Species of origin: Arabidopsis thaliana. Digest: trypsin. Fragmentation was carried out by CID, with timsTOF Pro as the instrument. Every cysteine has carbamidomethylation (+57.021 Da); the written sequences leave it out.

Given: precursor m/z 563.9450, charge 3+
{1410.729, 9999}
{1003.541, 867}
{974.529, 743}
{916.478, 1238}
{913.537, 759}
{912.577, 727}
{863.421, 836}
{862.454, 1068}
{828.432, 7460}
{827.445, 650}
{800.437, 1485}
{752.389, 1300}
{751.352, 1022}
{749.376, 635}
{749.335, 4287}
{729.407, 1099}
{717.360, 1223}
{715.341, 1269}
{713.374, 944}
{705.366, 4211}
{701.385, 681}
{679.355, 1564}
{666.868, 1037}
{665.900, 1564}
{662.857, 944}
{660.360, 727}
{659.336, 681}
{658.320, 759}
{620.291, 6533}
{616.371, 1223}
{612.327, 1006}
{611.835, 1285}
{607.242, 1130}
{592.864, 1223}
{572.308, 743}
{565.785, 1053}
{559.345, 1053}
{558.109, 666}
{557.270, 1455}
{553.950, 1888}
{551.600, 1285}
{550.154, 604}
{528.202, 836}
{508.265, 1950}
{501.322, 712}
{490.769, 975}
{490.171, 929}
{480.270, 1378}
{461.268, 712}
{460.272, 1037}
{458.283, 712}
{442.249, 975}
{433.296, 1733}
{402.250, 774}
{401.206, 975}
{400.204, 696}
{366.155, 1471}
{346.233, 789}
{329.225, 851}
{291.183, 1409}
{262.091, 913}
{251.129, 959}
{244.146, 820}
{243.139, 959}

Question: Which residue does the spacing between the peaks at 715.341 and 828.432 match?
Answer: The difference is 113.091, which corresponds to leucine or isoleucine (L/I), residue mass 113.084.

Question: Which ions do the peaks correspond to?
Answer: 366.155 (y6-H2O²⁺) | 442.249 (y4-H2O) | 557.270 (b5) | 620.291 (y5) | 658.320 (b6) | 715.341 (b7) | 749.335 (y6) | 752.389 (y13²⁺) | 800.437 (a8) | 828.432 (b8)

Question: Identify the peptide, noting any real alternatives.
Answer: DADRVTGLLECDGIR (99%)